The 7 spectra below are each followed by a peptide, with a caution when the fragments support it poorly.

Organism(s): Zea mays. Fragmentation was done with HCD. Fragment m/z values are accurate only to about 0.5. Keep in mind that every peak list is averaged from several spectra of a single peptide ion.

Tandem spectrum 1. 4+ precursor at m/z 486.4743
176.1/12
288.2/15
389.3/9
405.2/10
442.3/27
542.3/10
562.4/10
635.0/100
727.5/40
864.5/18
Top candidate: FWEVIC[+57.0215]DEHGIDHTGK (90%)
Backbone bonds with an ion: 5 of 15; Taxon: Zea mays; Residues the ladder does not order: F1-V4, C6-E8, G10-D12, H13-K16
Annotation:
y11++: 635.0
y7: 727.5
y4: 442.3
y8: 864.5
y3-NH3: 288.2
b4: 562.4

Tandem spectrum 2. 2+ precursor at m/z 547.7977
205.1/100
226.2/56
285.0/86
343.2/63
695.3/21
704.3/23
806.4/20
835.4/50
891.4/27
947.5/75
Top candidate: FGSEAIFVPK (90%)
Backbone bonds with an ion: 3 of 9; Residues the ladder does not order: S3-F7, V8-K10
Annotation:
b2: 205.1
y9: 947.5
y3: 343.2
y2-H2O: 226.2

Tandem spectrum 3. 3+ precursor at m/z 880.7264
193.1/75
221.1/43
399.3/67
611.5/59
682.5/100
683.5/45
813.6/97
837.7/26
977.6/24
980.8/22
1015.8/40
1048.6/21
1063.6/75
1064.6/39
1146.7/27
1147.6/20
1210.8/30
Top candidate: GYYYADLGHENFM[+15.9949]SYMALVHSR (90%)
Backbone bonds with an ion: 6 of 21; Residues the ladder does not order: G1-Y2, Y3-M13, S14-Y15, L18-V19, H20-R22
Annotation:
y6: 682.5
y7: 813.6
a2: 193.1
y9: 1063.6
y3: 399.3
y5: 611.5
y6 iso1: 683.5
b2: 221.1
b17++: 1015.8
y9 iso1: 1064.6
y20++ or y10: 1210.8

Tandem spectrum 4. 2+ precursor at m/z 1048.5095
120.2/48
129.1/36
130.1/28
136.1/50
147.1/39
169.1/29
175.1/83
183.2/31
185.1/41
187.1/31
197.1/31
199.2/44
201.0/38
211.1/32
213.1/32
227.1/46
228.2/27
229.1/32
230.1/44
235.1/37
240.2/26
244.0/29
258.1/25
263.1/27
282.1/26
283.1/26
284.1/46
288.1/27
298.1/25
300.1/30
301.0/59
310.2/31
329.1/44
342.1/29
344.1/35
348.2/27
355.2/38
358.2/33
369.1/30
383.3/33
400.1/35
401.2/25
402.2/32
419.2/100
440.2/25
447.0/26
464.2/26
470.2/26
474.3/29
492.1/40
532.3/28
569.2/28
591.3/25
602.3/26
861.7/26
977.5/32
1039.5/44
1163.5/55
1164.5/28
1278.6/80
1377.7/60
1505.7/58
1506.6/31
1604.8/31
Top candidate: GGDVYVQVDGEMNSLLPFR (99%)
Backbone bonds with an ion: 11 of 18; Residues the ladder does not order: G1-D3, G10-E11, M12-L15, P17-F18
Annotation:
y3: 419.2
y1: 175.1
y11: 1278.6
y12: 1377.7
y13: 1505.7
y10: 1163.5
imm Y: 136.1
imm F: 120.2
b4: 329.1
precursor-H2O++: 1039.5
b3: 230.1
b5: 492.1
y8: 977.5
y14: 1604.8
y13 iso1: 1506.6
b5-H2O: 474.3
y10 iso1: 1164.5
y4: 532.3
a5: 464.2
b6: 591.3

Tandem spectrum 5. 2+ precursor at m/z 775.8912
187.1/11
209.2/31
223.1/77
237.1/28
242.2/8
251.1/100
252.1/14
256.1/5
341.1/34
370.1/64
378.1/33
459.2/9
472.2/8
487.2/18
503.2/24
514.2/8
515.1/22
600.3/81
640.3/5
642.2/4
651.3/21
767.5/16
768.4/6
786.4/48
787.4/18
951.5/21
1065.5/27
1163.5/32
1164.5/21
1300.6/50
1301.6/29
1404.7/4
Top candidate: HLHVYDWPGGELK (99%)
Backbone bonds with an ion: 7 of 12; Residues the ladder does not order: H1-L2, Y5-D6, G9-L12
Annotation:
b2: 251.1
y6: 600.3
a2: 223.1
b3-H2O: 370.1
y11: 1300.6
y7: 786.4
y10: 1163.5
y11 iso1: 1301.6
y5: 503.2
y11++: 651.3
y10 iso1: 1164.5
b7: 951.5
y7 iso1: 787.4
b4: 487.2
a4: 459.2
y2-H2O: 242.2
b12: 1404.7

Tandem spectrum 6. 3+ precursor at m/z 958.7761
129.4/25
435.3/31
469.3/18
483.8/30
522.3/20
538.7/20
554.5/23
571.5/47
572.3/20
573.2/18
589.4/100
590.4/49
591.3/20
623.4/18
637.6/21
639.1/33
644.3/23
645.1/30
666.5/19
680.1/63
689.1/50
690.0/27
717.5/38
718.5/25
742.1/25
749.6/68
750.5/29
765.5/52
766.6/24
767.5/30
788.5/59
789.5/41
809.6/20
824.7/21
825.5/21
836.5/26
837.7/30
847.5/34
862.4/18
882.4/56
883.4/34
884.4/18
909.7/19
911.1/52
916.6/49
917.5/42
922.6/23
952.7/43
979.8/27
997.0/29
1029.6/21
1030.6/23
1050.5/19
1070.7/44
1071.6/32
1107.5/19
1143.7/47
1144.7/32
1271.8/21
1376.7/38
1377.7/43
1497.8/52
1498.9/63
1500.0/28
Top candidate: KEGGEEHDPAGPTAPEQNLQ[+0.9840]AQPESTR (45%); KEGGEEHDPAGPTAPEQNLQAQ[+0.9840]PESTR (25%); KEGGEEHDPAGPTAPEQN[+0.9840]LQAQPESTR (20%); KEGGEEHDPAGPTAPEQ[+0.9840]NLQAQPESTR (5%)
Annotation (top candidate):
y5: 589.4
b14-H2O++: 680.1
y13: 1498.9
y7: 788.5
b8: 882.4
b14++: 689.1
y5 iso1: 590.4
y26+++: 916.6
b22++: 1143.7
b21-H2O++: 1070.7
y8: 917.5
y6: 717.5
b14: 1376.7
b8 iso1: 883.4
b7: 767.5
y19++: 997.0
y13 iso1: 1500.0
b19++: 979.8
b11++: 554.5
b13-H2O++: 644.3
y9: 1030.6
y24-H2O++: 1271.8
b11: 1107.5
b10: 1050.5

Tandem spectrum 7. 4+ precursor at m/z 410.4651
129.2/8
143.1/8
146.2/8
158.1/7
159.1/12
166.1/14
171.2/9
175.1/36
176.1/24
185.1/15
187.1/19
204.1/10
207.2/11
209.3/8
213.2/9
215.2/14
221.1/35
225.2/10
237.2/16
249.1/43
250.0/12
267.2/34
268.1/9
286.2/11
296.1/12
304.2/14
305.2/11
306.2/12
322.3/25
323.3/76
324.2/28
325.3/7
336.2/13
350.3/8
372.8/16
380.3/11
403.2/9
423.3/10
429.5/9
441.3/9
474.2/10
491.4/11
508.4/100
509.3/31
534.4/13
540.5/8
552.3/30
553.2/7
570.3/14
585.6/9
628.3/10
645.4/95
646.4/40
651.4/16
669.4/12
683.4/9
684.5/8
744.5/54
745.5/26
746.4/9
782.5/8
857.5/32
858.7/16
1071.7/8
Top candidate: IEHSTDVLVHWFR (99%)
Backbone bonds with an ion: 9 of 12; Residues the ladder does not order: I1-H3, S4-T5
Annotation:
y3: 508.4
y4: 645.4
y4++: 323.3
y5: 744.5
y4 iso1: 646.4
y1: 175.1
y6: 857.5
y3 iso1: 509.3
y5 iso1: 745.5
y2: 322.3
y5++: 372.8
y6 iso1: 858.7
a2: 215.2
imm W: 159.1
b3: 380.3
b2-H2O: 225.2
y4-NH3: 628.3
y6++: 429.5
b6: 683.4
b7: 782.5
y8: 1071.7
a5: 540.5
y1-NH3: 158.1